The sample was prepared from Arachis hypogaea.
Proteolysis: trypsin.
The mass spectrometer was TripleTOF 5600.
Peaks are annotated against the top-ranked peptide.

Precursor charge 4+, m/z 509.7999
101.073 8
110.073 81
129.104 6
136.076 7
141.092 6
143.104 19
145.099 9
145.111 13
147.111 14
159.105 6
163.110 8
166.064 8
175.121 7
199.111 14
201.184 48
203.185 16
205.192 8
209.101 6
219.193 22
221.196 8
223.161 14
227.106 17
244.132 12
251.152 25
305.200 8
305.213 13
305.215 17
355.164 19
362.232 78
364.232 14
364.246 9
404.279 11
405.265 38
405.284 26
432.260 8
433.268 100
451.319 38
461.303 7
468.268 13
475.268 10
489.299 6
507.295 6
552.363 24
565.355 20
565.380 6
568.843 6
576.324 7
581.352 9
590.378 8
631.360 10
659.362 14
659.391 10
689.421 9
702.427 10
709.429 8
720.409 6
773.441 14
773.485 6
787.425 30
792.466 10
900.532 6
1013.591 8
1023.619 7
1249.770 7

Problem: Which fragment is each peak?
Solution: b2 at 433.27, imm H at 110.07, b1 at 362.23, y1 at 451.32, b5 at 787.43, a2 at 405.28, int. LH at 251.15, y2 at 565.36, b4 at 659.36, int. ILH at 364.23, cleaved tag at 305.21, y3 at 702.43, y9(2+) at 689.42, b7 at 1013.59, y6 at 1023.62, y8 at 1249.77, y7(2+) at 568.84, int. AH at 209.10

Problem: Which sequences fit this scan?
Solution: (+304.21)-GAPEQILHLAHNK(+304.21)
Match probability: 0.99

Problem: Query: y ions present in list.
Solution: y1, y2, y3, y6, y7, y8 and y9.

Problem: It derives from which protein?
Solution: Plasma membrane ATPase (Ahy_B01g057026, A0A445B027), residues 428 to 440; it is shared, with other genes numbering 1.

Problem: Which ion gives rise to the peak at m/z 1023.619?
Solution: The signal at m/z 1023.619 is annotated y6: the last 6 residues (HLAHNK), charge 1+.